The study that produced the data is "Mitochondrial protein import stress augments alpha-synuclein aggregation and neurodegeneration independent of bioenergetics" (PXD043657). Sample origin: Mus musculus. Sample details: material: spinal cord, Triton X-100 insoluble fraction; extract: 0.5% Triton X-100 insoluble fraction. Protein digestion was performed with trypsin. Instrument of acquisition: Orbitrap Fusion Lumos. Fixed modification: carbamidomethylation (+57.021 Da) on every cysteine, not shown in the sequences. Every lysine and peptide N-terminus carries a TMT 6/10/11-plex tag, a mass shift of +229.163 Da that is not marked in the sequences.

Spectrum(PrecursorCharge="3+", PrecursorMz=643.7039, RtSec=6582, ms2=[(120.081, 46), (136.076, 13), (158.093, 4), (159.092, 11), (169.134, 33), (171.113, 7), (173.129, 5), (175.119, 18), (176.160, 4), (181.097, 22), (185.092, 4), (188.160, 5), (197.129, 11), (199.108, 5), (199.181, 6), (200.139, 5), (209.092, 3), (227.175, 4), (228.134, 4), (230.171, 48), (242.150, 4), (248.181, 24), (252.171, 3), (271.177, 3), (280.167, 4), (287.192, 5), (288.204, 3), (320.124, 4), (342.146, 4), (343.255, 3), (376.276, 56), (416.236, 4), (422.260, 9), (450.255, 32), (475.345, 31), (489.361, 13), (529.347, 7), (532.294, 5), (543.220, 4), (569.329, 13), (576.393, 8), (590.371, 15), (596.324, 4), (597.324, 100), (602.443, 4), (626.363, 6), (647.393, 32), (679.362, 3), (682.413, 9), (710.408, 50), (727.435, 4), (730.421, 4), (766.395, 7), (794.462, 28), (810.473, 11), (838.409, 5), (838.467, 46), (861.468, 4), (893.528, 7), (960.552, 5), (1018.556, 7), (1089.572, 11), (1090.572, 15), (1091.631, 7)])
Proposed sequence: GYFIQPTVFGDVK, secure
Mods: only the fixed ones
Molecular formula: C87[13C]8H143N17[15N]2O23
Calculated mass: 1928.0813 Da
Matched intensity: 69%
Cleavages seen: 11 of 12
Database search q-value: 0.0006
Species: Mus musculus
Neutral mass: 1928.090 Da
Order not fixed by the main ion series: P6-T7
Peak annotations: 120.08 is imm F, 136.08 is imm Y, 171.11 is internal PT-CO, 181.10 is internal PT-H2O, 199.11 is internal PT, 230.17 is tag ion, 242.15 is internal IQ, 287.19 is b1, 320.12 is internal FGD, 376.28 is y1, 422.26 is a2, 450.26 is b2, 475.35 is y2, 569.33 is a3, 590.37 is y3, 597.32 is b3, 647.39 is y4, 682.41 is a4, 710.41 is b4, 794.46 is y5, 810.47 is a5, 838.47 is b5, 893.53 is y6, 1018.56 is b7-H2O, 1091.63 is y8